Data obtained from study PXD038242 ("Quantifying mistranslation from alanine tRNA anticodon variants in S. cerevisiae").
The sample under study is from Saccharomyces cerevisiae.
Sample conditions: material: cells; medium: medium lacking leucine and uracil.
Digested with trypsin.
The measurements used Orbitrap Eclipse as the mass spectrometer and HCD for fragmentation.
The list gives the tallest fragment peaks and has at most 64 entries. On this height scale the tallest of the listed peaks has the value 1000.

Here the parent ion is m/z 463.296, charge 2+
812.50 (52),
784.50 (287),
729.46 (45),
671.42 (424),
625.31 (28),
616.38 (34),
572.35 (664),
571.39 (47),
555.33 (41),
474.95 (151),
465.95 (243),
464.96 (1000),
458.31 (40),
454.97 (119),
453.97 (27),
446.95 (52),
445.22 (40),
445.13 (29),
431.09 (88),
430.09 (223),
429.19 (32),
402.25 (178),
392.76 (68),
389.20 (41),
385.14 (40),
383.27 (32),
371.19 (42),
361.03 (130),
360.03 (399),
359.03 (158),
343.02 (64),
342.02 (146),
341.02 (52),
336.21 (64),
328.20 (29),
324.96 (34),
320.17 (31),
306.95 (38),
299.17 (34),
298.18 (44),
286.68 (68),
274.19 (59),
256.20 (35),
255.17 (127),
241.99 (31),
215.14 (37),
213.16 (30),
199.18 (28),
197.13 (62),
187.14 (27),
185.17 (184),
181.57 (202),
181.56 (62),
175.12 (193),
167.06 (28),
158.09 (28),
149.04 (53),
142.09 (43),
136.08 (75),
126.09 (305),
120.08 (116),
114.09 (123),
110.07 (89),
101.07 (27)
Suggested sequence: [Acetyl]-VLVK[Acetyl]QVR
Posterior probability: 99%
Molecular formula: C42H76N12O11
Monoisotopic mass: 924.5757 Da
Share of listed intensity explained: 37%
Cleavages seen: 6 of 6
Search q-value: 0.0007
Source protein: Putative aryl-alcohol dehydrogenase AAD16 (AAD16, Q02895)
Location: 2-8
Neutral mass: 924.577 Da
Ions assigned:
| m/z | ion |
|---|---|
| 101.07 | imm. Q |
| 114.09 | a1 |
| 126.09 | imm. K(ac)-NH3 |
| 142.09 | b1 |
| 158.09 | y1-NH3 |
| 175.12 | y1 |
| 255.17 | b2 |
| 274.19 | y2 |
| 286.68 | y4 2+ |
| 336.21 | y5 2+ |
| 383.27 | internal LVK[Acetyl] |
| 392.76 | y6 2+ |
| 402.25 | y3 |
| 555.33 | y4-NH3 |
| 572.35 | y4 |
| 671.42 | y5 |
| 784.50 | y6 |